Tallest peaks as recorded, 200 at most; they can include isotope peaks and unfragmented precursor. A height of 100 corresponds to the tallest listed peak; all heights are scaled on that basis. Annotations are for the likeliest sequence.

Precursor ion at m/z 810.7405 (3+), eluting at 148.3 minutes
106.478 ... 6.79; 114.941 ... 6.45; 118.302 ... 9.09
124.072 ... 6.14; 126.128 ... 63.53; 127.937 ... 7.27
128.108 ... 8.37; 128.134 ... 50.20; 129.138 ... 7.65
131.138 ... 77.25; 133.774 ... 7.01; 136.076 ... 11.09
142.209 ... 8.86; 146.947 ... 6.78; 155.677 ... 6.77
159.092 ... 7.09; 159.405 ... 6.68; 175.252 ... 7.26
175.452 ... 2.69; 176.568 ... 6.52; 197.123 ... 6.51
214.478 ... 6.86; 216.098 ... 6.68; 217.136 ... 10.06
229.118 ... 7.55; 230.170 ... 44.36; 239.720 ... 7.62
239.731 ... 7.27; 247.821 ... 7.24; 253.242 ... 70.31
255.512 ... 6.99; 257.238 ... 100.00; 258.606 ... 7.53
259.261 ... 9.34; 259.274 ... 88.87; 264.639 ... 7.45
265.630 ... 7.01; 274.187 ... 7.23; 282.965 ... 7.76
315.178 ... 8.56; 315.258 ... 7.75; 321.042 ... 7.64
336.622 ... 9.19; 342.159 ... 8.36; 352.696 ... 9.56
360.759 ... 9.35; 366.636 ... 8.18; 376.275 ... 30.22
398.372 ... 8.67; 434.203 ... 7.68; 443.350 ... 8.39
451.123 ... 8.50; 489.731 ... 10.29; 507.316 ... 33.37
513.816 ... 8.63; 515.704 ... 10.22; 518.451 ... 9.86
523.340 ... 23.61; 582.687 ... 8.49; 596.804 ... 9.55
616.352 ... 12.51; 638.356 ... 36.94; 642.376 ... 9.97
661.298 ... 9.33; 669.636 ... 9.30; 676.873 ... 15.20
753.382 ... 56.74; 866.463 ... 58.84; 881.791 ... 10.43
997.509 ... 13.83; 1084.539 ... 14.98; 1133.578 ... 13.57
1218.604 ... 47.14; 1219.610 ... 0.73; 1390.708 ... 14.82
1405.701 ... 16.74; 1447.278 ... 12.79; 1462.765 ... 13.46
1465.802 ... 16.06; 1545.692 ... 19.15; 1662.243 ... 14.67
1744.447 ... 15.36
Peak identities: y1+ +K[TMT6plex] at 376.275, y2+ +M at 507.316, y3+ +M at 638.356, y4+ +D at 753.382, y5+ +L at 866.463, y6+ +M at 997.509, y7+ +S at 1084.539, b9+ at 1218.604, intact tag at 230.170, reporter ion at 126.128, reporter ion at 128.134, reporter ion at 129.138, reporter ion at 131.138, b9+ 13C at 1219.610
Assignment: [TMT6plex]-RDSVLSESDQSMLDMMK[TMT6plex]
Certainty: confident
Also possible: n/a
Modifications: a TMT 6/10/11-plex tag on the N-terminus and a TMT 6/10/11-plex tag on K17
Explained intensity: 38%
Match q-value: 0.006
Order taken from the database: R1-D9

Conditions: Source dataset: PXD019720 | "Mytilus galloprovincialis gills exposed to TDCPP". Taxonomy: Mytilus galloprovincialis. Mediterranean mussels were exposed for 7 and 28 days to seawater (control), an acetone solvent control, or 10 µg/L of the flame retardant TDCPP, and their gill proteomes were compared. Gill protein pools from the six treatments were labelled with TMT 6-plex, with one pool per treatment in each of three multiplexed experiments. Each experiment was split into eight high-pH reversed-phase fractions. Peptides were generated by digestion with trypsin. The instrument was LTQ Orbitrap Elite.